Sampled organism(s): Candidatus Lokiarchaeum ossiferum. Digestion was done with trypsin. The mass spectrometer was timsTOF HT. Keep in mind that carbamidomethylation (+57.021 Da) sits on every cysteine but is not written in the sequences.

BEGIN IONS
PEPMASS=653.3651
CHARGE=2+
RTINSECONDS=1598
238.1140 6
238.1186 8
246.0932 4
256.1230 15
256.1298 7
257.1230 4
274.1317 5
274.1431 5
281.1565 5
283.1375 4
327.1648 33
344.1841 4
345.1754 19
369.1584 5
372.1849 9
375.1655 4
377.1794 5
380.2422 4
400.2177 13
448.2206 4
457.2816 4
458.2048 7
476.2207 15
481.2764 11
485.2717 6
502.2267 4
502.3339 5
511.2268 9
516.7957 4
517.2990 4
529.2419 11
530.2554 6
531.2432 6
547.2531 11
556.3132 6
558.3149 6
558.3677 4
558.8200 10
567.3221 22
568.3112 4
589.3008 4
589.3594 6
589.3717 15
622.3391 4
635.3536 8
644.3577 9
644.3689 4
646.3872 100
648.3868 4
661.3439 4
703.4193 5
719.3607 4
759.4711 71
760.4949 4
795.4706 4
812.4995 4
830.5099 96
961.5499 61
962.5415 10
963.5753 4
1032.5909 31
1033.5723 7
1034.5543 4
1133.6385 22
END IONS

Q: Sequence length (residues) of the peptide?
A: 13 residues.

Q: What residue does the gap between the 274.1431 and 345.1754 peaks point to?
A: The two peaks differ by 71.0323; this matches alanine (A), residue mass 71.0371.

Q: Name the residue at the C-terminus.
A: K, lysine.

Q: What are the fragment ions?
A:
502.33: y4
589.37: y5 +S
646.39: y6 +G
759.47: y7 +I
380.24: y7++
830.51: y8 +A
961.55: y9 +M
481.28: y9++
1032.59: y10 +A
516.80: y10++
1133.64: y11 +T
567.32: y11++
274.14: b3 +ATT
345.18: b4 +A
476.22: b5 +M
547.25: b6 +A
812.50: y8-H2O
558.31: y11-H2O++
256.13: b3-H2O
327.16: b4-H2O
458.20: b5-H2O
529.24: b6-H2O
448.22: a5
644.36: prec-H2O++
372.18: IGSN internal
517.30: y10++ 13C

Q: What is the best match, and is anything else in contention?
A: ATTAMAIGSNIKK
Estimated probability: 99%

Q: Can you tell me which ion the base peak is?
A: What appears at m/z 646.3872 is y6, namely the last 6 residues (GSNIKK), charge 1+.

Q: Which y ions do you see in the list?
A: y4, y5, y6, y7, y8, y9, y10 and y11.